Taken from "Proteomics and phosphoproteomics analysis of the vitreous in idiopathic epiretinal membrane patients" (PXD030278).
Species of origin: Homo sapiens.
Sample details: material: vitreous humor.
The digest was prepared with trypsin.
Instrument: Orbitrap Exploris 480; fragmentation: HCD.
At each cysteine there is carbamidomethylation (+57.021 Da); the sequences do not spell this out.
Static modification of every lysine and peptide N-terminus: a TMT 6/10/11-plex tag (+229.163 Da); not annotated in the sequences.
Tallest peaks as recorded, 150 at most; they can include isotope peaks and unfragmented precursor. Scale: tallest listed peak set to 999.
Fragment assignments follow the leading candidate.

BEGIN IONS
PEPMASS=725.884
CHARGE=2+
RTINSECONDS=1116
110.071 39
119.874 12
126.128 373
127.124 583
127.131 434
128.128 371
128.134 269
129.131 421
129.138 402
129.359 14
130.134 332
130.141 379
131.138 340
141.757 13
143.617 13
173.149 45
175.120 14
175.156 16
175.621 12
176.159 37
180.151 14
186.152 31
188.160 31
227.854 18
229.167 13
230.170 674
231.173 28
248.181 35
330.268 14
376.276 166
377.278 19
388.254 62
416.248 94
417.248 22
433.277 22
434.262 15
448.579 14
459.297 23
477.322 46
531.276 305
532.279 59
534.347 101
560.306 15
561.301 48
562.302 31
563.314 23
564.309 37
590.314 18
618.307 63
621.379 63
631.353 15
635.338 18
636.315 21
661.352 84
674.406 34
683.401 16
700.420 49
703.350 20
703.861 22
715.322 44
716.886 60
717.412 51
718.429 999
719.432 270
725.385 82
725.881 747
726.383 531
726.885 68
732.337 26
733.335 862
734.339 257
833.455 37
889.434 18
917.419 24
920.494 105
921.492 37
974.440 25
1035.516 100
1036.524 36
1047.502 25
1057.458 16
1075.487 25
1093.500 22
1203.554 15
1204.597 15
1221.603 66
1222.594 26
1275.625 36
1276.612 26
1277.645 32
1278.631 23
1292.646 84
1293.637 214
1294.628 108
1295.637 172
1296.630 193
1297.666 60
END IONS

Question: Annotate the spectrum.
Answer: 126.128 (tag reporter); 127.124 (tag reporter); 127.131 (tag reporter); 128.128 (tag reporter); 128.134 (tag reporter); 129.131 (tag reporter); 129.138 (tag reporter); 130.134 (tag reporter); 130.141 (tag reporter); 131.138 (tag reporter); 230.170 (cleaved tag); 231.173 (cleaved tag 13C); 376.276 (y1); 377.278 (y1 13C); 388.254 (a1); 416.248 (b1); 417.248 (b1 13C); 477.322 (y2); 531.276 (b2); 532.279 (b2 13C); 534.347 (y3); 590.314 (a3); 618.307 (b3); 621.379 (y4); 700.420 (y5-H2O); 715.322 (b4-H2O); 718.429 (y5); 719.432 (y5 13C); 725.881 (p^2); 726.383 (p^2 13C); 726.885 (p^2 13C2); 733.335 (b4); 734.339 (b4 13C); 833.455 (y6); 917.419 (b6); 920.494 (y7); 921.492 (y7 13C); 974.440 (b7); 1035.516 (y8); 1036.524 (y8 13C); 1075.487 (b8)

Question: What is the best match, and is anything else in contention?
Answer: WDSDPSGTK
How sure: confident, 99%